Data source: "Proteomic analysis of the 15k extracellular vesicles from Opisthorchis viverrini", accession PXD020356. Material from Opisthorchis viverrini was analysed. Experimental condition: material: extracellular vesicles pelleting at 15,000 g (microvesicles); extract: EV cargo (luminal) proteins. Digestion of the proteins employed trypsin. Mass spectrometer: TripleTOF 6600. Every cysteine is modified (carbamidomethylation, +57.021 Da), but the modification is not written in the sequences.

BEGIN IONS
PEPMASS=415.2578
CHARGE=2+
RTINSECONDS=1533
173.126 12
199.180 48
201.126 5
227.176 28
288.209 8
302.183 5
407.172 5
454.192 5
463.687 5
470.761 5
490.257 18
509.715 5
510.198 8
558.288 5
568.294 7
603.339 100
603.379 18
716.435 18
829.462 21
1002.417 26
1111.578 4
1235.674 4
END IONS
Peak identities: 490.257 y4, 603.339 y5, 716.435 y6, 227.176 b2, 199.180 a2
Interpretation: LILVESR (0.50); or LLLSDIR (0.05); or ILLSDIR (0.05); or ILLSDLR (0.05)
Neutral mass: 828.501 Da